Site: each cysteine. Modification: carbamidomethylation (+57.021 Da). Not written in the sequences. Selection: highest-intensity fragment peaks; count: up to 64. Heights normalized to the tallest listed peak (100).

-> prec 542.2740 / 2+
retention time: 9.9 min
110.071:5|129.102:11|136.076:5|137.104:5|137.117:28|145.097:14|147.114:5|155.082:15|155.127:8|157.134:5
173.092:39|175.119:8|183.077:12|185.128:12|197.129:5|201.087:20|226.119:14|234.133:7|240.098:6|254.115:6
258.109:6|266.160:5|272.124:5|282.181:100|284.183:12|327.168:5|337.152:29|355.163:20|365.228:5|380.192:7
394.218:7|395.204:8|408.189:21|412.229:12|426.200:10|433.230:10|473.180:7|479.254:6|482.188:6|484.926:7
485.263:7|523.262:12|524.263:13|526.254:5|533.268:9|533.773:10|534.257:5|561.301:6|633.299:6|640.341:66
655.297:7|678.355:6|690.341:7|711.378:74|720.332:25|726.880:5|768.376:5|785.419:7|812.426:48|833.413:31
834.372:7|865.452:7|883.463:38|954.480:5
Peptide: EAATAVEQEK[Label:13C(6)15N(2)] (prob. 99%)
Modifications: a heavy SILAC label on K10 | Elemental formula: C38[13C]6H74N10[15N]2O19 | Theoretical neutral mass: 1082.5335 Da | Intensity explained: 50% | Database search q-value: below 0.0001 | Protein: BAG family molecular chaperone regulator 2 (BAG2, O95816) | Residues: 44-53
Peak assignments: 137.117 is y1-H2O, 155.127 is y1, 173.092 is a2, 183.077 is b2-H2O, 201.087 is b2, 240.098 is internal EQ-H2O, 254.115 is b3-H2O, 258.109 is internal EQ, 266.160 is y2-H2O, 272.124 is b3, 355.163 is b4-H2O, 394.218 is y3-H2O, 395.204 is y3-NH3, 412.229 is y3, 426.200 is b5-H2O, 433.230 is y8-H2O^2, 523.262 is y4-H2O, 533.268 is parent-H2O^2, 533.773 is parent-H2O^2 iso1, 640.341 is y5, 711.378 is y6, 812.426 is y7, 865.452 is y8-H2O, 883.463 is y8

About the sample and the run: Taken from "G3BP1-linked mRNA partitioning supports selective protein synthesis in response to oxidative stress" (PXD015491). The sample derives from Homo sapiens. Sample details: strain: PC-3; material: cells; extract: streptavidin pull-down of APEX-biotinylated proteins; silac mix: light empty-vector APEX control and heavy APEX-G3BP1. Protease used: trypsin. The mass spectrometer used was Orbitrap Fusion Lumos, with HCD as the fragmentation method.